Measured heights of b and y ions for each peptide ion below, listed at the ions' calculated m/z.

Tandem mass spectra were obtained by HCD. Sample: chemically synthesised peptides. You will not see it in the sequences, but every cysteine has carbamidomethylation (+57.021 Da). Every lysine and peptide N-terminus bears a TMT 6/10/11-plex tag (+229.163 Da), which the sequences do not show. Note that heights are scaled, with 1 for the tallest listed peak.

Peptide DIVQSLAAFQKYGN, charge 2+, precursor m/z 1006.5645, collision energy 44
345.197;1.000 (b1+),458.281;0.370 (b2+),557.350;0.220 (b3+)
685.408;0.150 (b4+),710.403;0.030 (y4+),772.440;0.120 (b5+)
838.462;0.020 (y5+),885.524;0.050 (b6+),956.561;0.060 (b7+)
985.530;0.020 (y6+),1027.599;0.030 (b8+),1056.568;0.010 (y7+)

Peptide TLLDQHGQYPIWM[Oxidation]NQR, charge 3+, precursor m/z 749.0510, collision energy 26
175.119;0.050 (y1+),331.218;0.020 (b1+),417.220;0.030 (y3+)
444.302;0.030 (b2+),469.269;0.240 (b6++),480.740;0.110 (y7++)
497.780;0.320 (b7++),557.386;0.030 (b3+),561.809;1.000 (b8++)
564.256;0.050 (y4+),643.341;0.890 (b9++),654.811;0.020 (y10++)
672.413;0.680 (b4+),691.867;0.060 (b10++),723.341;0.100 (y11++)
787.370;0.180 (y12++),800.472;0.380 (b5+),841.449;0.030 (b12++)
863.419;0.050 (y6+),914.966;0.020 (b13++),937.530;0.080 (b6+)
960.472;0.750 (y7+),971.988;0.010 (b14++),994.552;0.030 (b7+)
1036.017;0.020 (b15++),1122.610;0.030 (b8+),1123.535;0.220 (y8+)
1251.594;0.060 (y9+),1285.674;0.040 (b9+),1308.615;0.180 (y10+)

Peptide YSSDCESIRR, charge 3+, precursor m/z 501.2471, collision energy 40
166.114;0.020 (y2++),175.119;0.940 (y1+),222.656;0.050 (y3++)
266.172;0.320 (y4++),330.693;0.060 (y5++),331.220;0.030 (y2+)
393.234;0.300 (b1+),410.708;0.840 (y6++),444.304;0.040 (y3+)
468.222;0.030 (y7++),480.266;0.300 (b2+),511.738;0.040 (y8++)
531.336;0.070 (y4+),555.254;0.150 (y9++),567.298;0.270 (b3+)
660.379;0.030 (y5+),664.311;0.280 (b9++),682.325;1.000 (b4+)
820.409;0.040 (y6+),842.355;0.120 (b5+),971.398;0.080 (b6+)
1058.430;0.060 (b7+),1109.500;0.030 (y9+),1171.514;0.020 (b8+)

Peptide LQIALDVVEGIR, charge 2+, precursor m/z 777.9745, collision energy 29
175.119;0.230 (y1+),343.254;0.570 (b1+),345.224;0.640 (y3+)
471.313;0.410 (b2+),474.267;0.040 (y4+),573.336;0.040 (y5+)
584.397;0.340 (b3+),655.434;0.240 (b4+),672.404;0.950 (y6+)
768.518;0.190 (b5+),787.431;0.150 (y7+),883.545;1.000 (b6+)
900.515;0.120 (y8+),971.552;0.420 (y9+),982.613;0.170 (b7+)
1081.682;0.180 (b8+),1084.636;0.300 (y10+),1210.724;0.450 (b9+)
1212.695;0.510 (y11+),1267.746;0.160 (b10+),1380.830;0.100 (b11+)

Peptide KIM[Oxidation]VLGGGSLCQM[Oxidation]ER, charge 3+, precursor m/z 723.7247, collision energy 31
175.119;0.440 (y1+),294.218;0.210 (b1++),304.162;0.070 (y2+)
350.760;0.330 (b2++),424.277;0.680 (b3++),426.689;0.030 (y6++)
451.197;0.030 (y3+),473.812;0.690 (b4++),530.354;1.000 (b5++)
555.737;0.030 (y10++),558.864;0.330 (b6++),579.255;0.090 (y4+)
587.375;0.160 (b7++),612.279;0.040 (y11++),615.886;0.130 (b8++)
659.402;0.380 (b9++),700.512;0.060 (b2+),715.944;0.320 (b10++)
739.286;0.170 (y5+),795.959;0.180 (b11++),847.548;0.040 (b3+)
852.370;0.090 (y6+),859.989;0.210 (b12++),933.506;0.090 (b13++)
939.402;0.060 (y7+),946.616;0.040 (b4+),996.424;0.120 (y8+)
998.028;0.150 (b14++),1053.445;0.200 (y9+),1059.700;0.050 (b5+)
1110.467;0.820 (y10+),1223.551;0.360 (y11+),1322.619;0.130 (y12+)
1469.655;0.040 (y13+)

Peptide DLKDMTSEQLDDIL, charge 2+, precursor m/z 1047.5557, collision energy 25
345.197;0.060 (b1+),625.347;0.010 (b7++),689.868;0.050 (b8++)
753.897;0.130 (b9++),810.439;0.180 (b10++),815.539;0.020 (b3+)
867.953;0.340 (b11++),925.466;1.000 (b12++),930.566;0.080 (b4+)
982.008;0.680 (b13++),1061.607;0.010 (b5+),1162.654;0.020 (b6+)
1164.545;0.010 (y10+),1378.729;0.020 (b8+),1506.787;0.010 (b9+)
1749.914;0.010 (y13+)

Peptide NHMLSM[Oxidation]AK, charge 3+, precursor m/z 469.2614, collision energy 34
241.140;0.260 (b2++),297.678;0.030 (y3++),306.660;0.330 (b3++)
341.194;0.020 (y4++),344.213;0.130 (b1+),363.202;0.110 (b4++)
376.276;0.220 (y1+),406.718;0.090 (b5++),447.313;0.430 (y2+)
463.256;0.040 (y6++),481.272;1.000 (b2+),594.348;0.100 (y3+)
612.313;0.250 (b3+),681.380;0.210 (y4+),725.397;0.060 (b4+)
794.464;0.040 (y5+),812.429;0.020 (b5+)

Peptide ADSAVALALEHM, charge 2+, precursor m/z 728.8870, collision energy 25
287.117;1.000 (y2+),301.207;0.030 (b1+),416.160;0.280 (y3+)
416.234;0.160 (b2+),529.244;0.130 (y4+),574.303;0.050 (b4+)
600.281;0.130 (y5+),654.361;0.920 (b11++),673.372;0.160 (b5+)
713.365;0.070 (y6+),744.409;0.230 (b6+),784.402;0.060 (y7+)
857.493;0.260 (b7+),928.530;0.280 (b8+),1041.614;0.270 (b9+)
1170.657;0.600 (b10+)

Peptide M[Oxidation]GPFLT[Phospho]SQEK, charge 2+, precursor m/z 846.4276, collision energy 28
376.276;0.580 (y1+),377.206;0.520 (b1+),434.227;0.230 (b2+)
505.318;0.210 (y2+),629.818;0.020 (y8++),633.377;0.150 (y3+)
678.348;0.120 (b4+),720.409;1.000 (y4+),791.432;0.250 (b5+)
901.423;0.060 (y5+),1258.628;0.060 (y8+),1315.650;0.090 (y9+)

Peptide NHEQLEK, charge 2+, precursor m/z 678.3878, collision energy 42
344.213;0.710 (b1+),376.276;1.000 (y1+),481.272;0.390 (b2+)
505.318;0.490 (y2+),506.785;0.080 (y6++),610.315;0.520 (b3+)
618.402;0.340 (y3+),738.373;0.370 (b4+),746.461;0.290 (y4+)
851.457;0.140 (b5+),875.504;0.220 (y5+),980.500;0.090 (b6+)
1012.562;0.170 (y6+)

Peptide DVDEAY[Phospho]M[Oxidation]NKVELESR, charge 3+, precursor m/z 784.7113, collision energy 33
175.119;0.260 (y1+),262.151;1.000 (y2+),345.197;0.270 (b1+)
391.194;0.080 (y3+),444.266;0.110 (b2+),504.278;0.230 (y4+)
545.327;0.090 (y7++),559.292;0.610 (b3+),602.348;0.100 (y8++)
633.320;0.130 (y5+),688.335;0.180 (b4+),732.389;0.120 (y6+)
759.372;0.130 (b5+),797.381;0.060 (y10++),810.873;0.150 (b9++)
832.899;0.140 (y11++),860.407;0.140 (b10++),897.421;0.130 (y12++)
924.928;0.180 (b11++),954.934;0.040 (y13++),981.470;0.080 (b12++)
1002.402;0.060 (b6+),1004.468;0.070 (y14++),1045.992;0.230 (b13++)
1089.508;0.080 (b14++)

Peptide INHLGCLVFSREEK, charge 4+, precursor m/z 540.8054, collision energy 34
297.682;0.650 (b3++),343.254;0.050 (b1+),354.224;0.130 (b4++)
376.276;0.060 (y1+),382.734;0.130 (b5++),395.735;0.010 (y4++)
439.251;0.030 (y5++),457.297;0.450 (b2+),462.750;0.110 (b6++)
505.318;0.040 (y2+),512.785;0.180 (y6++),519.292;0.050 (b7++)
522.955;0.020 (y11+++),562.319;0.270 (y7++),568.642;0.010 (y12+++)
568.826;0.020 (b8++),594.356;0.490 (b3+),618.861;0.190 (y8++)
634.361;0.030 (y3+),698.876;0.170 (y9++),727.387;1.000 (y10++)
783.929;0.130 (y11++)